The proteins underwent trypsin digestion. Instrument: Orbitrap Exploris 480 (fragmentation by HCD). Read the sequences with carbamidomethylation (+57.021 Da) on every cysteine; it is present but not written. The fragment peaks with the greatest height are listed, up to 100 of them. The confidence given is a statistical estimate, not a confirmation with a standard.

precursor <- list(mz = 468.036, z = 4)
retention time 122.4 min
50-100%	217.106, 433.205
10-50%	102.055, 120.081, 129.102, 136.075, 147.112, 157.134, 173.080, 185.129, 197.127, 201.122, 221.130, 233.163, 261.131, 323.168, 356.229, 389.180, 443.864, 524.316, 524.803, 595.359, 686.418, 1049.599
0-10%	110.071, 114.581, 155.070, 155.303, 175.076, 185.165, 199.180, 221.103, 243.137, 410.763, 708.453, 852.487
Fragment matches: 524.80 [y9^2] | 120.08 [b3-H2O^2] | 129.10 [y1-H2O] | 147.11 [y1] | 356.23 [b4] | 524.32 [b6] | 136.08 [imm Y] | 595.36 [b7] | 852.49 [y7] | 708.45 [b8]
Likeliest peptide: KGAVPAALIPVSIKDYVK
How sure: 90%
Other contenders: none in contention
Modified residues: none
Monoisotopic mass: 1868.1135 Da
Protein: Putative beta-lactamase-inhibitor-like PepSY-like domain-containing protein (DW712_03975, A0A412PG18)
Position in protein: 87-104
Protein's organism: Bacteroides intestinalis